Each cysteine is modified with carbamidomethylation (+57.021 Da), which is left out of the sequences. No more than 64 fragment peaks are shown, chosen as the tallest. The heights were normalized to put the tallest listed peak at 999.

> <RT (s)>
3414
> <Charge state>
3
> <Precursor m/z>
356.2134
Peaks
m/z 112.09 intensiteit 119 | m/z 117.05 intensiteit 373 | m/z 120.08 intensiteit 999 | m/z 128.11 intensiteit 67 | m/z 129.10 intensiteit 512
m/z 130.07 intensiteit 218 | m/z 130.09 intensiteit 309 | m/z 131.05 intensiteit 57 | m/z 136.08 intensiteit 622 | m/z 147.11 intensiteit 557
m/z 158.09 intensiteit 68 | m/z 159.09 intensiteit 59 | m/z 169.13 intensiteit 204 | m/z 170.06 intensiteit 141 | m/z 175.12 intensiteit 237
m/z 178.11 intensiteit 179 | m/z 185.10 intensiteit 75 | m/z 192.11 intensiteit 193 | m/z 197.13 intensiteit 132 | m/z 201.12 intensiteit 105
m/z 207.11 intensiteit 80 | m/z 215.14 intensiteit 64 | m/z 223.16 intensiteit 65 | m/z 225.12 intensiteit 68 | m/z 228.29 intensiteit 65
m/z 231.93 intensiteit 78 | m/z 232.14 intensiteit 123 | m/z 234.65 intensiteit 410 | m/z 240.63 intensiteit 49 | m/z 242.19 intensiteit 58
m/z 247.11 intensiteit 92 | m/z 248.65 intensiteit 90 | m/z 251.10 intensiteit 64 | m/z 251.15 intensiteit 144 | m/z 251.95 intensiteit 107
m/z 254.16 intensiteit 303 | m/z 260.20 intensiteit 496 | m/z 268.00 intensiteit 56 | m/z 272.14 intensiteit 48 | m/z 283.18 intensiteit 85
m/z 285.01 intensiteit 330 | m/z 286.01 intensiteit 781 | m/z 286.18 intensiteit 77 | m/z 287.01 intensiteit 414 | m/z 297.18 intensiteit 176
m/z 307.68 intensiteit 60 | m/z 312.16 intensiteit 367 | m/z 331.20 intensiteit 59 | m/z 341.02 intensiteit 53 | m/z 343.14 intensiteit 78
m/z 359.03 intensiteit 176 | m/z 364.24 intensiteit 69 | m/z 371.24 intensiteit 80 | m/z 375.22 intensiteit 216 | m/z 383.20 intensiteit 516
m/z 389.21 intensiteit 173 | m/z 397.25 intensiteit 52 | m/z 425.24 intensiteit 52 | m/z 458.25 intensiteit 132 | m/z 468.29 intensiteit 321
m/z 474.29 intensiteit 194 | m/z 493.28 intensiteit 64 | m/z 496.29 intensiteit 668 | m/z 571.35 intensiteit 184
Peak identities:
147.11  y1 +K
260.20  y2 +L
375.22  y3 +D
474.29  y4 +V
571.35  y5 +P
286.18  y5++
254.16  b2 +PR
383.20  b3 +E
192.11  b3++
496.29  b4 +L
248.65  b4++
297.18  b5++ +P
129.10  y1-H2O
130.09  y1-NH3
242.19  y2-H2O
468.29  a4
312.16  int PVD
112.09  Imm-R-NH3
Best match: PRELPVDLK 99%
Mods: none
Precursor mass error: +0.1 ppm
Cleavages seen: 7 of 8
Observed mass: 1065.618 Da
Cleavage: one end was not made by the enzyme

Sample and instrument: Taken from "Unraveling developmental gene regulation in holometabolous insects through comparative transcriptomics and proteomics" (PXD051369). Biological source: Bombyx mori. Cryo-milled whole animals lysed in LDS/DTT, short NuPAGE gel run, in-gel trypsin digestion, C18 StageTips; 50 cm C18 nanoLC, Orbitrap Exploris 480, positive mode, top-20 DDA; MaxQuant LFQ. Experimental condition: material: whole animal; time: egg, freshly laid (white); stage: egg. The peptides result from digestion with trypsin. Fragmentation was carried out by HCD, with Orbitrap Exploris 480 as the instrument.